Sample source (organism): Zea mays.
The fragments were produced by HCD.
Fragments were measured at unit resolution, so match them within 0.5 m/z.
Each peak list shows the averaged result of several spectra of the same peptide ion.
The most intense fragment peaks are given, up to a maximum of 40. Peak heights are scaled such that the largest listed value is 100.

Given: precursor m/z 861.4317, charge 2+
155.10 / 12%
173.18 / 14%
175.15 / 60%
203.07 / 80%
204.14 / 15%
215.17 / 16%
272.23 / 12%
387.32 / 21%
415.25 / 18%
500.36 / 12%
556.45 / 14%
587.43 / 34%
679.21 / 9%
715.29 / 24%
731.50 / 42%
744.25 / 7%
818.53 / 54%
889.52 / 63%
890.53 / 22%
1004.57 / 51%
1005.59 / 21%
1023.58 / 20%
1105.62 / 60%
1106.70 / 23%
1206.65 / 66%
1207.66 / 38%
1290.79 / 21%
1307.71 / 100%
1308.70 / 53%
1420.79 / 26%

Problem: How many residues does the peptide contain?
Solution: The peptide is 17 residues long.

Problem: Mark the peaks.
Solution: 175.15 = y1 or a2, 203.07 = b2, 387.32 = a4, 415.25 = b4, 587.43 = y5, 731.50 = y7, 818.53 = y8, 889.52 = y9, 890.53 = y9 13C, 1004.57 = y10, 1005.59 = y10 13C, 1105.62 = y11, 1106.70 = y11 13C, 1206.65 = y12, 1207.66 = y12 13C, 1307.71 = y13, 1308.70 = y13 13C, 1420.79 = y14

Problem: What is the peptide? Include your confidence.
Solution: MAVITTTDASGSPLAMR [very strong, 99%]

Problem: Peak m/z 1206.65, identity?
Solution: For m/z 1206.65, the assignment is y12: the last 12 residues (TTDASGSPLAMR), charge 1+.

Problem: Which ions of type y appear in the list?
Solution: y5, y7, y8, y9, y10, y11, y12, y13 and y14.

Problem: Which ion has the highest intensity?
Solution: The m/z 1307.71 peak is y13, meaning the last 13 residues (TTTDASGSPLAMR), charge 1+.